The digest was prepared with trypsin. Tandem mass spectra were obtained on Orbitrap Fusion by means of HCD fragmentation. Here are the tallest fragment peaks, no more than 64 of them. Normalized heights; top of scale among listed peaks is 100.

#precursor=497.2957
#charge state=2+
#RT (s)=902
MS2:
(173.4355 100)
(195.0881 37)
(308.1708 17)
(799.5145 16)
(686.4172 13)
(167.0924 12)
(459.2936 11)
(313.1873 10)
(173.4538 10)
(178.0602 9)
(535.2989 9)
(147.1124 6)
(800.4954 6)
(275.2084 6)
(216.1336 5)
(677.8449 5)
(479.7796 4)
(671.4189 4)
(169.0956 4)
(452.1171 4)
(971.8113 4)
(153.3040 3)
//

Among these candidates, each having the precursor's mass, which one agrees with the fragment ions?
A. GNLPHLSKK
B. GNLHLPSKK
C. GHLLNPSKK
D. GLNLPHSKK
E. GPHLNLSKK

GHLLNPSKK, choice C.

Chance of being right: 99%
What each peak is:
y1+	147.1124
a2+	167.0924
b2+	195.0881
internal SK	216.1336
y2+	275.2084
b3+	308.1708
internal PSK	313.1873
y4+	459.2936
b5+	535.2989
y6+	686.4172
y7+	799.5145